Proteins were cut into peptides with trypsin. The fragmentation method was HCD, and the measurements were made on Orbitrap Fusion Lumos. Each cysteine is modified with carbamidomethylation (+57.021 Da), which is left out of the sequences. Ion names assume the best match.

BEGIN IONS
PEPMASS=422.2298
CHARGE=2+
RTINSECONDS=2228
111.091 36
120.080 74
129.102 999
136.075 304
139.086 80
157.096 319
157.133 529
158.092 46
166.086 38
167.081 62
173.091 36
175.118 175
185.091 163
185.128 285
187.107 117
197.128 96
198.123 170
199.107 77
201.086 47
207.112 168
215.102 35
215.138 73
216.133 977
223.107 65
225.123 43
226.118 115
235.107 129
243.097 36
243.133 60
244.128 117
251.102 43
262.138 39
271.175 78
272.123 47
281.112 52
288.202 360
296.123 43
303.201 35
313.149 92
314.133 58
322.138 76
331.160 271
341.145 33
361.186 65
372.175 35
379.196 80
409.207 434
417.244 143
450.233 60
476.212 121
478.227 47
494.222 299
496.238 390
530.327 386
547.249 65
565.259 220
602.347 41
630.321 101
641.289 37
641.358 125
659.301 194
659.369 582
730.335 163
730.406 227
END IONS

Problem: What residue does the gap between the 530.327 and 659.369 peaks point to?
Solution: With a residue mass of 129.043, glutamate (E) matches the gap of 129.042.

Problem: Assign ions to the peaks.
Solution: 175.118 -> y1 +R, 288.202 -> y2 +L, 417.244 -> y3 +E, 530.327 -> y4 +L, 659.369 -> y5 +E, 730.406 -> y6 +A, 185.091 -> b2 +(ac)-AA, 314.133 -> b3 +E, 158.092 -> y1-NH3, 271.175 -> y2-NH3, 641.358 -> y5-H2O, 167.081 -> b2-H2O, 296.123 -> b3-H2O, 409.207 -> b4-H2O, 157.096 -> a2, 372.175 -> int ELE

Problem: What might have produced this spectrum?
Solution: (ac)-AAELELR
Assignment confidence: strong, 85%
Competing matches: anything else (very weak, 15%)

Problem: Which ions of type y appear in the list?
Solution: y1, y2, y3, y4, y5 and y6.

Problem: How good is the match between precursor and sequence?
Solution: Computed m/z 422.2322, giving -5.6 ppm error.